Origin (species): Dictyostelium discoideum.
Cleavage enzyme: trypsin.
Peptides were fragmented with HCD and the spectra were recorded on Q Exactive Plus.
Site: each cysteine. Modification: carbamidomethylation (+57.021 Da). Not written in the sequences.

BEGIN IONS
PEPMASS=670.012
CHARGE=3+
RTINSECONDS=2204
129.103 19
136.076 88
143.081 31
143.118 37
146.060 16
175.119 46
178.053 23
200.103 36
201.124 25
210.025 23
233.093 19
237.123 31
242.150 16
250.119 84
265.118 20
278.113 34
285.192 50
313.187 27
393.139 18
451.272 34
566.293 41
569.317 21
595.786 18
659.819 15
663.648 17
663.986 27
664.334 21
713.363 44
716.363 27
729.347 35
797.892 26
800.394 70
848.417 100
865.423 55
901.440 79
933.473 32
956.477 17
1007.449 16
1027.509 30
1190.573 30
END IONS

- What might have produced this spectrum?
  {"AAGITYLQYANICGTHVR": "good"}

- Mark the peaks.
  136.076	imm. Y
143.081	b2
175.119	y1
200.103	b3
237.123	internal TY-CO
242.150	internal LQ
265.118	internal TY
285.192	a4
313.187	b4
569.317	y5
595.786	y10^2+
659.819	y11^2+
664.334	precursor-NH3^3+
716.363	y12^2+
729.347	y6
797.892	y13^2+
848.417	y14^2+
933.473	y16^2+
956.477	y8
1027.509	y9
1190.573	y10
Likely co-fragmented peptide: NYDLNKDGSVTSFDIYR [z=3] - b2 278.113, b3 393.139, y4 566.293, y5 713.363, y6 800.394, y7 901.440, b9 1007.449